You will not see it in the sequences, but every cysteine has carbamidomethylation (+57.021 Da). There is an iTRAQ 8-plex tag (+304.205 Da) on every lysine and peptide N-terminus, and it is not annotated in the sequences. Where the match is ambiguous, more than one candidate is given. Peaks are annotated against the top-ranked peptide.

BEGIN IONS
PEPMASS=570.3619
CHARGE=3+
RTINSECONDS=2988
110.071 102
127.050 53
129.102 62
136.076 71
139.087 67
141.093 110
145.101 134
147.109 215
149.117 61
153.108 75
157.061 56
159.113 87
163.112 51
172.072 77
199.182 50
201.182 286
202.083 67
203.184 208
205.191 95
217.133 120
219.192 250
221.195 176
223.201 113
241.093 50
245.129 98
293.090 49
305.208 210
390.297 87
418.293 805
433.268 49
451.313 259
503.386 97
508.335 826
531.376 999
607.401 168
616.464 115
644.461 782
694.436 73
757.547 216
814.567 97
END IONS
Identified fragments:
- y1 +K, 451.313
- y2 +G, 508.335
- y3 +V, 607.401
- y4 +S, 694.436
- b1 +L, 418.293
- b2 +L, 531.376
- b3 +L, 644.461
- b4 +I, 757.547
- b5 +G, 814.567
- a1, 390.297
- a2, 503.386
- a3, 616.464
- GN internal, 172.072
- NS internal, 202.083
- tag ion, 305.208
Top candidate: LLLIGNSSVGK
Assignment confidence: 50%
Alternatives: LLIIGNSSVGK 25%; ILIIGNSSVGK 25%
Observed mass: 1708.064 Da

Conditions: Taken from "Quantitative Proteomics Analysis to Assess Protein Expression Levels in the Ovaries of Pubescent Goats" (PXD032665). The sample comes from Capra hircus. The proteins underwent trypsin digestion. The mass spectrometer used for acquisition was Q Exactive HF.